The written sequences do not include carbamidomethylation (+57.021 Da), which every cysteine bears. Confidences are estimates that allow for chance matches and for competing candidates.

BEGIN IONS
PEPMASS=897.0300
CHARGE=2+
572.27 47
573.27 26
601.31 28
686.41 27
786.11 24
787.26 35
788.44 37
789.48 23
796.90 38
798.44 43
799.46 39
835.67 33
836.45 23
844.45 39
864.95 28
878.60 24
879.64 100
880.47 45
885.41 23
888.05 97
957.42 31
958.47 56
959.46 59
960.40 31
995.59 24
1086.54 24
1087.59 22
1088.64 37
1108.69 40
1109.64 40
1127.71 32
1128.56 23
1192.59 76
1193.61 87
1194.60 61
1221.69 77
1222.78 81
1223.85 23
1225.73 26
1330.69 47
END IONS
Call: AERPDLLTVILPQSLK
Certainty: very likely
Modified residues: none
Bonds covered: 4 of 15
Organism: Ceratopteris richardii
Fragment matches:
572.27 y5
796.90 y14 2+
798.44 y7
878.60 b8-H2O
888.05 precursor-H2O 2+
995.59 b9
1108.69 b10
1221.69 b11

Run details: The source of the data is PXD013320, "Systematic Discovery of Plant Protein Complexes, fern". Material from Ceratopteris richardii was analysed. Experimental condition: run type: fraction series; material: frond extract; extract: native extract, size exclusion chromatography. Proteins were cut into peptides with trypsin. The experiment used Orbitrap Fusion as its mass spectrometer. The fragment scans are low resolution (about ±0.5 m/z).